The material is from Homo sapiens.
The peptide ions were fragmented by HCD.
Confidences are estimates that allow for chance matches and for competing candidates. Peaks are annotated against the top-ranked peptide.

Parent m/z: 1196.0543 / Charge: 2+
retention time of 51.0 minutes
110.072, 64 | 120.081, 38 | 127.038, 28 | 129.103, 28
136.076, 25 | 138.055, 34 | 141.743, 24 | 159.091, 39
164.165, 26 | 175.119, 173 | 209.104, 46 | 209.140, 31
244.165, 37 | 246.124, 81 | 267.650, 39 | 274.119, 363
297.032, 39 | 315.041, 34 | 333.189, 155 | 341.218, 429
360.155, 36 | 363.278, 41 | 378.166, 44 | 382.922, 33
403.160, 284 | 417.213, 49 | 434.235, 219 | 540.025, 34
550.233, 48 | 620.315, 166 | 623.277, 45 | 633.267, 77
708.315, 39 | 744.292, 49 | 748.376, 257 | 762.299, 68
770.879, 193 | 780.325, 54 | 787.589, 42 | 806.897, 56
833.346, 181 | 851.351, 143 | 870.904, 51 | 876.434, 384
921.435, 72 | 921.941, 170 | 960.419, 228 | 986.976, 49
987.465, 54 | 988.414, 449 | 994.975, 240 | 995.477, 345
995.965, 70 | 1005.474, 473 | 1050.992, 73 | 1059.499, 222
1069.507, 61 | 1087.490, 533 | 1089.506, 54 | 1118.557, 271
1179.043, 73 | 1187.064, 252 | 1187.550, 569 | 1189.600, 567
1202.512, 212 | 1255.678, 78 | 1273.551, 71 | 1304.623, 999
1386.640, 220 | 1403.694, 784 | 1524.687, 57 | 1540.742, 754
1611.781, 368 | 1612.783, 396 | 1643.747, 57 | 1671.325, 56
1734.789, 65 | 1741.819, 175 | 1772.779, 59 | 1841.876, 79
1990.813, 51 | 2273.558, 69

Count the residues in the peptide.
The peptide has 20 residues.

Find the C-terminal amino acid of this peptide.
Arginine, i.e. R.

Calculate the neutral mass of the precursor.
2390.094 Da, i.e. (m/z − 1.00728) × 2.

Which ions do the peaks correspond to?
110.072 is imm(H), 120.081 is imm(F), 159.091 is imm(W), 175.119 is y1, 209.104 is internal AH, 246.124 is a2, 274.119 is b2, 333.189 is y3, 360.155 is internal EFT-H2O, 378.166 is internal EFT, 403.160 is b3, 417.213 is y4-NH3, 434.235 is y4, 550.233 is b4, 620.315 is y5, 633.267 is b5-H2O, 748.376 is y6, 762.299 is b6-H2O, 770.879 is y13 2+, 780.325 is b6, 833.346 is b7-H2O, 851.351 is b7, 870.904 is y15 2+, 876.434 is y7, 921.435 is y16 2+, 960.419 is a8, 987.465 is y8-H2O, 988.414 is b8, 994.975 is y17 2+, 995.477 is y17 2+ M+1, 1005.474 is y8, 1050.992 is y18-NH3 2+, 1059.499 is y18 2+, 1087.490 is b9, 1118.557 is y9, 1187.064 is parent-H2O 2+, 1187.550 is parent-NH3 2+, 1189.600 is y10, 1202.512 is b10, 1273.551 is b11, 1304.623 is y11, 1386.640 is b12, 1403.694 is y12, 1540.742 is y13, 1611.781 is y14, 1612.783 is y14 M+1, 1643.747 is b14, 1841.876 is y16

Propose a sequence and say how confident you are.
SWEFTEAHVDAIEQQWTGTR
Conf.: confident

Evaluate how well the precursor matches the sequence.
+0.5 ppm, based on a calculated m/z of 1196.0536.

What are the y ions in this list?
y1, y3, y4, y5, y6, y7, y8, y9, y10, y11, y12, y13, y14, y15, y16, y17 and y18.